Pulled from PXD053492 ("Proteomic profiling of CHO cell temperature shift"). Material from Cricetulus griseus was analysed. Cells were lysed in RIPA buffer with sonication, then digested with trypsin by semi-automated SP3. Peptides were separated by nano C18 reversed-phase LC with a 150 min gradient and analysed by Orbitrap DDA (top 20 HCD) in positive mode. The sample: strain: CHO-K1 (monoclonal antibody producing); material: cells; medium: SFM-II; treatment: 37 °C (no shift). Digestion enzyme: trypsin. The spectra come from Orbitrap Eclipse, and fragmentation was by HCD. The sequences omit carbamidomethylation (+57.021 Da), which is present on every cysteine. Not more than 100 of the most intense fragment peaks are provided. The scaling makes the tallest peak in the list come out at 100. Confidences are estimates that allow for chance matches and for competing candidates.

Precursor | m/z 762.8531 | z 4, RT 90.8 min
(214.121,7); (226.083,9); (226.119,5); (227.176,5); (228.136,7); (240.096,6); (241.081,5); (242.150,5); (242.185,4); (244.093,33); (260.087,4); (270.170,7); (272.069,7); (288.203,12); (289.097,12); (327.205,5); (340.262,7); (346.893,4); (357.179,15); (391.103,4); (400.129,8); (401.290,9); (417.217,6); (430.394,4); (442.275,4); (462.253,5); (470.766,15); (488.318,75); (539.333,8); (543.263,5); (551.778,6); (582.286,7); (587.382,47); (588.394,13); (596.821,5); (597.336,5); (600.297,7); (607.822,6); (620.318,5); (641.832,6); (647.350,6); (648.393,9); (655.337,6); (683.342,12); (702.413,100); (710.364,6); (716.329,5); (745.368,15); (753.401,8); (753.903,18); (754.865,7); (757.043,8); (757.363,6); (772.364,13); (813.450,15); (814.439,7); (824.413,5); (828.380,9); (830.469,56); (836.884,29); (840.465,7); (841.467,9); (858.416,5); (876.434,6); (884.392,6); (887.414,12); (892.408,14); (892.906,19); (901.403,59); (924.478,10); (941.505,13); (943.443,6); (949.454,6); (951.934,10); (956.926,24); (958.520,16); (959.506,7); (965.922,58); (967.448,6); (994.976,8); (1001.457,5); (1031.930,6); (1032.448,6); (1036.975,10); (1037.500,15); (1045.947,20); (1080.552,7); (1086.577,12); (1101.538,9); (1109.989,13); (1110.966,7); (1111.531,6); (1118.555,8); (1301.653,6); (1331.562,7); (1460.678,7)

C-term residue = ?
R (arginine).

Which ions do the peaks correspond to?
b2-H2O at 226.083, LL internal at 227.176, LQ internal at 242.150, b2 at 244.093, y2 at 288.203, CQ internal at 289.097, y3 at 401.290, y8-H2O++ at 470.766, y4 at 488.318, b5-H2O at 582.286, y5 at 587.382, b5 at 600.297, y6 at 702.413, b12++ at 772.364, y7-NH3 at 813.450, b13-NH3++ at 828.380, y7 at 830.469, b13++ at 836.884, b7 at 876.434, b14-H2O++ at 892.408, b14-NH3++ at 892.906, b14++ at 901.403, y8-NH3 at 941.505, b15-H2O++ at 956.926, y8 at 958.520, b15++ at 965.922, b16++ at 1045.947, y9-NH3 at 1101.538, b17++ at 1109.989, y9 at 1118.555

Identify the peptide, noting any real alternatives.
ENVKEYLQTHWDEEECQQDVSLLR
Chance of being right: 0.99
Not ruled out: none